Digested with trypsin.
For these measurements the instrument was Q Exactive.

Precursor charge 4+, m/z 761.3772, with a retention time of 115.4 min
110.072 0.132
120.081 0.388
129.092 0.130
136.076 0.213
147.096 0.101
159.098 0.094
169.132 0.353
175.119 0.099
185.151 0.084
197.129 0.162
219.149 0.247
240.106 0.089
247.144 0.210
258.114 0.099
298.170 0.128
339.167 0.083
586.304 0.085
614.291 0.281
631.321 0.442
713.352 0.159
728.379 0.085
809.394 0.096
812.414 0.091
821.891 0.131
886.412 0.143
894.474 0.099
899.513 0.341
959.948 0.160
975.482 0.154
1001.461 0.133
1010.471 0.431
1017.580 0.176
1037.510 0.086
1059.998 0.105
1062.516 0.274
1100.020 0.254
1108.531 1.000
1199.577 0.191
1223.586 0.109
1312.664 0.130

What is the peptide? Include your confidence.
VFVGNNPVPVTFENTDLHSYVVMNHGR
Assignment confidence: very strong

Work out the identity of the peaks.
110.072 = immonium H, 120.081 = immonium F, 136.076 = immonium Y, 169.132 = PV-CO internal, 175.119 = y1, 197.129 = PV internal, 219.149 = a2, 247.144 = b2, 631.321 = b6, 713.352 = y6, 728.379 = b7, 812.414 = y7, 821.891 = y14 2+, 886.412 = y15 2+, 959.948 = y16 2+, 975.482 = y8, 1001.461 = y17-H2O 2+, 1010.471 = y17 2+, 1059.998 = y18 2+, 1062.516 = y9, 1100.020 = y19-NH3 2+, 1108.531 = y19 2+, 1199.577 = y10, 1312.664 = y11